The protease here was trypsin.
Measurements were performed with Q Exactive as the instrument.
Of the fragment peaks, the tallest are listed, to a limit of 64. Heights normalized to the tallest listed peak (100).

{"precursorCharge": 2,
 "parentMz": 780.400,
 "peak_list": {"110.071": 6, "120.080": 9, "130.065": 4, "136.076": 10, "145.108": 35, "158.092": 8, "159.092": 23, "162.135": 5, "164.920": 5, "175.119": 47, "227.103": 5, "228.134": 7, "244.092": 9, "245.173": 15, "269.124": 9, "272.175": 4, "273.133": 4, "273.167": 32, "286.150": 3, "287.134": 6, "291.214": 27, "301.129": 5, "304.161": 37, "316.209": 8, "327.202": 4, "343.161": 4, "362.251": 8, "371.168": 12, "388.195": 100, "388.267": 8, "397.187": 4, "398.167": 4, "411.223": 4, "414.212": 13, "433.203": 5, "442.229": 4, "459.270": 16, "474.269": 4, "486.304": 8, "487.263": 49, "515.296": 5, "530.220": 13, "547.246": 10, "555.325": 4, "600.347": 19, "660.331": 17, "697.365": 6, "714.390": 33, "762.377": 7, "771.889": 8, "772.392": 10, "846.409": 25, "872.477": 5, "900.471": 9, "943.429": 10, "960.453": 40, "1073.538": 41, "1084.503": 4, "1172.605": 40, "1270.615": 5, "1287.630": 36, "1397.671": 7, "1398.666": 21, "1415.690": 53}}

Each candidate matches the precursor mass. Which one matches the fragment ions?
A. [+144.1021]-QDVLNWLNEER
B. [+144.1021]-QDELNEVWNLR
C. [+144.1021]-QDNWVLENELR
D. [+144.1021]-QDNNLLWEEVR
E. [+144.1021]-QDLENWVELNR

Choose A, [+144.1021]-QDVLNWLNEER.

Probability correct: 99%
Peak annotations:
145.108 → whole tag
158.092 → y1-NH3
159.092 → imm(W)
175.119 → y1
228.134 → internal LN
244.092 → internal NE
245.173 → a1
273.133 → internal NW-CO
273.167 → b1
286.150 → y2-H2O
287.134 → y2-NH3
301.129 → internal NW
304.161 → y2
327.202 → internal VLN
371.168 → b2-NH3
388.195 → b2
414.212 → internal LNW
433.203 → y3
442.229 → internal DVLN
459.270 → a3
487.263 → b3
530.220 → y4-NH3
547.246 → y4
600.347 → b4
660.331 → y5
697.365 → b5-NH3
714.390 → b5
771.889 → precursor-NH3^2+
772.392 → precursor-NH3^2+ 13C
846.409 → y6
872.477 → a6
900.471 → b6
943.429 → y7-NH3
960.453 → y7
1073.538 → y8
1172.605 → y9
1270.615 → y10-NH3
1287.630 → y10